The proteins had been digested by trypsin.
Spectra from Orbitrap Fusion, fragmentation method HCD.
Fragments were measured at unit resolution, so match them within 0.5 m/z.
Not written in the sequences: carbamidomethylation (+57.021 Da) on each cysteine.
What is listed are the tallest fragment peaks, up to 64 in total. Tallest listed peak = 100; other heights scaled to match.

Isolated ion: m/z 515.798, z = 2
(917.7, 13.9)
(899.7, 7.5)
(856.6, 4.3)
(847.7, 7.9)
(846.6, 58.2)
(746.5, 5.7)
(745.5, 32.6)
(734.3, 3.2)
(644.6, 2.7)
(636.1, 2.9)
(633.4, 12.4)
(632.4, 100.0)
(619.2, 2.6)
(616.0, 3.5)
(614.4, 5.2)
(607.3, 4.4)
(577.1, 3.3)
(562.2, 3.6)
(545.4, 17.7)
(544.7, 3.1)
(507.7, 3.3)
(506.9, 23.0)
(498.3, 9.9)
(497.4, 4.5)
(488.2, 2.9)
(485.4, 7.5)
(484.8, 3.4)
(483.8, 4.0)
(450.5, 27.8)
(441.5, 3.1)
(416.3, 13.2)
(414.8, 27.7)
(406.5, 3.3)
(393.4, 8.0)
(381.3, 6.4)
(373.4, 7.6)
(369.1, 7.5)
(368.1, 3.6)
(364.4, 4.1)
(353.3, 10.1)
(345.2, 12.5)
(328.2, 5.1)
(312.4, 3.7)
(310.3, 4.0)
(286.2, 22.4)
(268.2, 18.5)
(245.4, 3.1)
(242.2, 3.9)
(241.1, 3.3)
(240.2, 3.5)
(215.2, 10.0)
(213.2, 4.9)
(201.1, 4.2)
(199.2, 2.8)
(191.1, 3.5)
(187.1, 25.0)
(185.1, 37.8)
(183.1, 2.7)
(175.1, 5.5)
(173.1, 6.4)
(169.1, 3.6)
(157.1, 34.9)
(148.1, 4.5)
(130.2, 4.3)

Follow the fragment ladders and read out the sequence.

The precursor m/z of 515.798 at charge 2+ translates to a neutral mass of 1029.581 Da.

The y series goes from the C-terminus, and its starting value is water plus a proton (19.018):
y 345.2: +326.2 = maybe Y + Y
y 416.3: +71.1 = A
y 545.4: +129.1 = E
y 632.4: +87.0 = S
y 745.5: +113.1 = L/I
y 846.6: +101.1 = T
y 917.7: +71.1 = A
Whole peptide (MH+) minus the last y ion: 112.9 = L/I

b series from the N-terminal end, starting value H+ (1.007):
b2 185.1: +184.1 = possibly A + L/I, or P + S (order not shown)
b3 286.2: +101.1 = T
b 856.6: +570.4 = an unassigned stretch
MH+ less water exceeds the last b ion by 156.0, corresponding to R

Joining the ladders at b 856.6 and y 345.2: 170.2 = possibly A + V, or G + L/I (order not shown)

Putting the steps together: LATLSEA{170.2}R. This is not a full sequence. Each L may be isoleucine.

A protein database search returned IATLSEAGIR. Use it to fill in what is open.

170.2 = GI (calculated 170.106)
Calculated mass 1029.582 Da; observed 1029.581 Da.

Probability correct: 0.99
Ion assignments:
345.2 → y3
416.3 → y4
545.4 → y5
632.4 → y6
745.5 → y7
846.6 → y8
917.7 → y9
185.1 → b2
286.2 → b3
856.6 → b9
614.4 → y6-H2O
414.8 → y8-H2O^2+
450.5 → y9-H2O^2+
268.2 → b3-H2O
381.3 → b4-H2O
157.1 → a2 or y1-H2O
506.9 → p-H2O^2+
633.4 → y6 isotope
746.5 → y7 isotope
847.7 → y8 isotope